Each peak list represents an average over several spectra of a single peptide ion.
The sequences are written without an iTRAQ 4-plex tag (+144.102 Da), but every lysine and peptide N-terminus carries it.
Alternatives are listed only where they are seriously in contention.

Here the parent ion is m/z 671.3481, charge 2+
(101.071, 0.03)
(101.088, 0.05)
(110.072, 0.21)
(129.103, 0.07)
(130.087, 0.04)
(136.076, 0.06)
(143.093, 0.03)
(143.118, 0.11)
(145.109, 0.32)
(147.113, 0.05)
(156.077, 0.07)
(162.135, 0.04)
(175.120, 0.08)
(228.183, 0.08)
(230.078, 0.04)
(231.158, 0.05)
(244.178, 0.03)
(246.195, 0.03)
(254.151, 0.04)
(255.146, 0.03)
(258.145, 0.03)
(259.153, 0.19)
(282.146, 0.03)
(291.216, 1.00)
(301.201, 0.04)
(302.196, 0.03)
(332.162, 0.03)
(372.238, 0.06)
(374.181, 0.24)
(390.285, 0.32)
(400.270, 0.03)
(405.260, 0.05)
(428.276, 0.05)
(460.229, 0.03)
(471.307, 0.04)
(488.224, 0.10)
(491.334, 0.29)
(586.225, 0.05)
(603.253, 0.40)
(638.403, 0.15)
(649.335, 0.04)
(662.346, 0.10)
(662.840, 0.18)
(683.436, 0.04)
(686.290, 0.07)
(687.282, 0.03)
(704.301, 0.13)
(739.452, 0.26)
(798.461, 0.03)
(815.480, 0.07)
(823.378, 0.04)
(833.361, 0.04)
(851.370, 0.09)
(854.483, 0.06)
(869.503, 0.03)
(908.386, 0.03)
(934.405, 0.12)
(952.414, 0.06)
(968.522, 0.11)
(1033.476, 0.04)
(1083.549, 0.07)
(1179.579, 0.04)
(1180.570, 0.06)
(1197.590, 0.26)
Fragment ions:
y1 +K 291.22
y2 +V 390.29
y3 +T 491.33
y4 +F 638.40
y5 +T 739.45
y6 +D 854.48
y7 +N 968.52
y8 +D 1083.55
b1 +N 259.15
b2 +D 374.18
b3 +N 488.22
b4 +D 603.25
b5 +T 704.30
b6 +F 851.37
b7 +T 952.41
b4-NH3 586.23
b5-H2O 686.29
b6-H2O 833.36
b7-H2O 934.41
b8-H2O 1033.48
a1 231.16
a3 460.23
a6 823.38
prec-H2O(2+) 662.35
prec-NH3(2+) 662.84
int DN 230.08
whole tag 145.11
b5-H2O 13C 687.28
Sequence: NDNDTFTVK (99%)
Elemental formula: C52[13C]6H92N14[15N]2O20; Bonds covered: 8 of 8; Order taken from the database: none

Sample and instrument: Sampled organism(s): Plasmodium falciparum. Fragmentation was done with HCD.